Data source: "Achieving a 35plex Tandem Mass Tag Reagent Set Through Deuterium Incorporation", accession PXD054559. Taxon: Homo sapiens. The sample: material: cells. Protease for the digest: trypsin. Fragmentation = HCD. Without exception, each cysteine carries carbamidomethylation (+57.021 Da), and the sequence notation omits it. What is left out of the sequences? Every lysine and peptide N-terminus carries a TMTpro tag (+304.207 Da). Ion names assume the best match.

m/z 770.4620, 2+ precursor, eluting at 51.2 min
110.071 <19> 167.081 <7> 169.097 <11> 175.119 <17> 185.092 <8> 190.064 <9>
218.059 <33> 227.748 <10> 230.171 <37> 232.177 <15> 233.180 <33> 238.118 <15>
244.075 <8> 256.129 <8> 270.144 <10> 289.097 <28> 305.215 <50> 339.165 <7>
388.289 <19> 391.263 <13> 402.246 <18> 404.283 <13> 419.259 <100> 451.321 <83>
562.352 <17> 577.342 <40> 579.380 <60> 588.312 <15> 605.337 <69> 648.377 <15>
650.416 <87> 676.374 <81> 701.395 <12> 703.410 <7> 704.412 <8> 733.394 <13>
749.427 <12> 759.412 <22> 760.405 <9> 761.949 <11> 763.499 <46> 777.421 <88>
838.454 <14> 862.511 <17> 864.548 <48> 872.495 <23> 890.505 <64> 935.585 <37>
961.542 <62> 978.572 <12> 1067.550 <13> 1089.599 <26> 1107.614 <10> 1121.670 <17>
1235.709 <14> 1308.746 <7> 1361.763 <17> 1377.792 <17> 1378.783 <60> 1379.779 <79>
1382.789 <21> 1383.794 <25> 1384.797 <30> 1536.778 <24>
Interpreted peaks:
- y1 +K, 451.321
- y2 +Q, 579.380
- y3 +A, 650.416
- y4 +L, 763.499
- y5 +T, 864.548
- y6 +A, 935.585
- y7 +W, 1121.670
- b1 +N, 419.259
- b2 +W, 605.337
- b3 +A, 676.374
- b4 +T, 777.421
- b5 +L, 890.505
- b6 +A, 961.542
- b7 +Q, 1089.599
- y2-NH3, 562.352
- b2-NH3, 588.312
- b4-H2O, 759.412
- b5-H2O, 872.495
- a1, 391.263
- a2, 577.342
- a3, 648.377
- a4, 749.427
- a5, 862.511
- precursor-NH3²⁺, 761.949
- cleaved tag, 305.215
Best match: NWATLAQK
Estimated probability: 0.99
Mods: only the fixed ones | Calculated monoisotopic mass: 1538.9066 Da | Share of listed intensity explained: 61% | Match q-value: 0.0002 | Organism: Homo sapiens | Order not fixed by the main ion series: none